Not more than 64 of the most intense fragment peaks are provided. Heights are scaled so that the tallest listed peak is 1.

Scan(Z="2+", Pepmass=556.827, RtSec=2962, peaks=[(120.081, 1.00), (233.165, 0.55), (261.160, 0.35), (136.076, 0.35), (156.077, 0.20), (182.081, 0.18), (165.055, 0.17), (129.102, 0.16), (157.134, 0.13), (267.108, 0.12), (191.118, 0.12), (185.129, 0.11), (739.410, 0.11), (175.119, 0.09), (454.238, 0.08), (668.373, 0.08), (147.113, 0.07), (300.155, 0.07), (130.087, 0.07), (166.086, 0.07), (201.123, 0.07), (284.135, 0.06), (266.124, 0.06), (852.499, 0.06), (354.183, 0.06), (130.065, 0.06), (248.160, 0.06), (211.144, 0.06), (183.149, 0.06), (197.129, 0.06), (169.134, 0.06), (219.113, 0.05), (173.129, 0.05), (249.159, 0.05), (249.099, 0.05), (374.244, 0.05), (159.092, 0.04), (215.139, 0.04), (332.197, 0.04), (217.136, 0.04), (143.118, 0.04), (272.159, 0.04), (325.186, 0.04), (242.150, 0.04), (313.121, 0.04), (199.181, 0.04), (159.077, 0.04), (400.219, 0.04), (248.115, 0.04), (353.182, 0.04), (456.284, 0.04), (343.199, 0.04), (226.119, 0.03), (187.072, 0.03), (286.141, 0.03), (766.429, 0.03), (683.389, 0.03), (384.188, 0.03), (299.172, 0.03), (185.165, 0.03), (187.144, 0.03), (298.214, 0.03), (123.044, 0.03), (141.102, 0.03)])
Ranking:
#1 LFIALTGLQH	99%
Molecular formula: C53H85N13O13; Theoretical neutral mass: 1111.6390 Da; Share of listed intensity explained: 57%; Cleavages seen: 6 of 9; Protein match: Complex I assembly factor ACAD9, mitochondrial (Acad9, Q8JZN5); Residues: 438-447; Specificity: one end was not made by the enzyme
Fragment assignments: imm(F) at 120.08; y1 at 156.08; IA-CO internal at 157.13; TG internal at 159.08; IA internal at 185.13; LT-CO internal at 187.14; LT-H2O internal at 197.13; LT internal at 215.14; a2 at 233.17; LQ internal at 242.15; b2 at 261.16; y2-H2O at 266.12; y2-NH3 at 267.11; LTG internal at 272.16; y2 at 284.14; IAL internal at 298.21; GLQ internal at 299.17; FIA internal at 332.20; ALTG internal at 343.20; b3 at 374.24; TGLQ internal at 400.22; y4 at 454.24; y6 at 668.37; y7 at 739.41; y8 at 852.50

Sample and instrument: The sample material stems from Mus musculus. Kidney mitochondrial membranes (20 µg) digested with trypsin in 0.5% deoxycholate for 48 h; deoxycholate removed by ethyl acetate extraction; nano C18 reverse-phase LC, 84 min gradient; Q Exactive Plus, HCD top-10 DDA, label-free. Sample conditions: material: kidney mitochondrial membranes; genotype: Ndufs4 knockout (-/-); health: Leigh syndrome model; time: age 4-5 weeks. Protein cleavage by trypsin. The technique used to fragment the peptides was HCD.